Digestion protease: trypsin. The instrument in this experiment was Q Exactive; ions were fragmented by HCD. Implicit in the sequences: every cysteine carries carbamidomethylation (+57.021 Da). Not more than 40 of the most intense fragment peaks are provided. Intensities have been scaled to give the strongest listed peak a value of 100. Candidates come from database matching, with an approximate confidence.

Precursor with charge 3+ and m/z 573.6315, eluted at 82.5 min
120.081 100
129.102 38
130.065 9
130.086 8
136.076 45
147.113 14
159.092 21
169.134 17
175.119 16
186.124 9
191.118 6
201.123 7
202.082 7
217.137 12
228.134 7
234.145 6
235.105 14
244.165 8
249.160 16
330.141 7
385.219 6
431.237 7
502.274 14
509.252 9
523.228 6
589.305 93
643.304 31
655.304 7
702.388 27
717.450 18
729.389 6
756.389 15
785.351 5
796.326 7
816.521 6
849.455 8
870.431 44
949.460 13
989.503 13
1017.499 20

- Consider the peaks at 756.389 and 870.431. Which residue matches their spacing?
  A residue mass of 114.043, that of asparagine (N), matches the observed gap of 114.042.

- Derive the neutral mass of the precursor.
  Multiplying (m/z − 1.00728) by 3 gives a neutral mass of 1717.873 Da.

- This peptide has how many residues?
  Residues: 14.

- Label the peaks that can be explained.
  120.081 Imm-F
175.119 y1
201.123 internal IS
228.134 internal LN
385.219 b3
431.237 y3
502.274 y4
509.252 b8 2+
589.305 y5
643.304 b5
702.388 y6
756.389 b6
849.455 y7
870.431 b7
989.503 a8
1017.499 b8

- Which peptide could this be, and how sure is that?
  RLDEELNFISAQQR
ID confidence: 99%

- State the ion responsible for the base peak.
  m/z 120.081 = Imm-F; the immonium ion of phenylalanine.

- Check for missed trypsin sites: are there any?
  1, namely after R1.

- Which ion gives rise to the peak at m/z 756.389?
  The signal at m/z 756.389 corresponds to b6, namely the first 6 residues (RLDEEL), charge 1+.